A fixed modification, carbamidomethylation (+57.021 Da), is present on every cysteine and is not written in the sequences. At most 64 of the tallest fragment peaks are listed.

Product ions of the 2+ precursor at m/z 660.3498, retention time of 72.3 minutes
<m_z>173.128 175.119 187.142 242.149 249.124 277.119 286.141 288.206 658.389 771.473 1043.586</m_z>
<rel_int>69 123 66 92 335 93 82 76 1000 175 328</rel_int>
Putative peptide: FEGSQLPSSVLR (prob. 90%)
Modifications: none; Monoisotopic mass: 1318.6881 Da; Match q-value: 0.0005; Protein match: Receptor mediated endocytosis protein-like protein (THAPSDRAFT_24736, B8CBW3); Position in protein: 131-142; Neutral mass: 1318.685 Da; Order not shown by the fragments: F1-E2, G3-Q5, P7-V10
Labelled peaks: 658.389 -> y6+, 249.124 -> a2+, 1043.586 -> y10+, 771.473 -> y7+, 175.119 -> y1+, 277.119 -> b2+, 242.149 -> int(QL), 288.206 -> y2+

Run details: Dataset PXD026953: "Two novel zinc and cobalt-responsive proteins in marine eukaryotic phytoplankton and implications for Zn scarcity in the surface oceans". The sample: organism: Thalassiosira pseudonana; strain: CCMP1335; material: whole cells; treatment: cobalt added (no zinc); time: log phase; medium: EDTA-buffered trace metal seawater medium. The sample was digested using trypsin. Note that the instrument was Q Exactive.